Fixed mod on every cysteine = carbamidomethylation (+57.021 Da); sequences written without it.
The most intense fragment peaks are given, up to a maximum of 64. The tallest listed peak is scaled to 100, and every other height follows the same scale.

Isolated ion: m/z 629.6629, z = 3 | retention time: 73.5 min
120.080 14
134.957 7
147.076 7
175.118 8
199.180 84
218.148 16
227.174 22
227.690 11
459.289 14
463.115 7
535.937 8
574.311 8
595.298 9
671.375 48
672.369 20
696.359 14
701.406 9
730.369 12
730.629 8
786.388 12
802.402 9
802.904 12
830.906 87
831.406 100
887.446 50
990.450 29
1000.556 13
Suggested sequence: LLGPDAAINLTDPDGALAK and a sodium ion in place of a proton (+21.982 Da), position not fixed by the fragments, probable
Protein: Dynactin subunit 2 (DCTN2, Q13561)
Location: 157-175
Organism: Homo sapiens
Measured neutral mass: 1885.967 Da
Marked peaks: a2 (199.18); y2 (218.15); b2 (227.17); y5 (459.29); y6 (574.31); y7 (671.38); y8 (786.39); y16^2 (802.40); y16^2 isotope (802.90); y17^2 (830.91); y17^2 isotope (831.41); b9 (887.45); b10 (1000.56)

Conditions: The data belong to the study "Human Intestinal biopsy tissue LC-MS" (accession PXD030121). The sample comes from Homo sapiens. Conditions of this sample: material: colon biopsy tissue; clinical group: severe ulcerative colitis; treatment: none (no infliximab history). The proteins underwent trypsin digestion. The spectra come from Orbitrap Exploris 480, and fragmentation was by HCD.